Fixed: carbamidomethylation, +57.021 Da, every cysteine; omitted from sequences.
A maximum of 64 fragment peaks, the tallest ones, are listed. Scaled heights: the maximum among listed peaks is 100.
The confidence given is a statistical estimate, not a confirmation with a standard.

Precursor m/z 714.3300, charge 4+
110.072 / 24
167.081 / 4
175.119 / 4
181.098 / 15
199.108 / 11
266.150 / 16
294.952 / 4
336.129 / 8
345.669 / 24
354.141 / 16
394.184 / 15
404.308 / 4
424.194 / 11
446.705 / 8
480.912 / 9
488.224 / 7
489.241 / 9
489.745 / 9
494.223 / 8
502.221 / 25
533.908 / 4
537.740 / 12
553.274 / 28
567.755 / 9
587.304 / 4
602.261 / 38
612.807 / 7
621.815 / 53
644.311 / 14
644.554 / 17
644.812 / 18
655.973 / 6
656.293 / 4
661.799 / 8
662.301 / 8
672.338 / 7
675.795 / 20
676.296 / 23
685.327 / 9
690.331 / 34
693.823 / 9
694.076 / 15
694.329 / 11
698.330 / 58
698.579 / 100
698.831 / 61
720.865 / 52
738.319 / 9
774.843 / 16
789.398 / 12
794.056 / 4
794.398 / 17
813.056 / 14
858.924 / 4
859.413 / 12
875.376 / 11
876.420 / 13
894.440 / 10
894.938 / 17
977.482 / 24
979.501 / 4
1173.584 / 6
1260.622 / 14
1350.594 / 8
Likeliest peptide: SEHGAQQHQAEFPM(ox)SPVTSVHGGTYR, 0.99
Chemical formula: C121H180N38O41S; Calculated monoisotopic mass: 2853.2889 Da; Error: +0.7 ppm; Bonds covered: 15 of 25; Neutral mass: 2853.291 Da
Peak identities:
110.072,immonium H
175.119,y1
336.129,b3-H2O
345.669,y6++
354.141,b3
394.184,int(QQH)
489.241,y9++
489.745,y9++ isotope
502.221,b9++
537.740,b10++
553.274,y5
587.304,y11++
602.261,b11++
621.815,y12-H2O++
675.795,b12++
676.296,b12++ isotope
690.331,y6
698.330,precursor-CH4SO++++
698.579,precursor-CH4SO++++ isotope
698.831,precursor-CH4SO++++ 2nd isotope
738.319,b7
789.398,y7
859.413,y8-NH3
875.376,b8
876.420,y8
977.482,y9
1260.622,y12
1350.594,b12

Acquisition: Taxonomy: Homo sapiens. Digestion was done with trypsin. Which fragmentation method? HCD.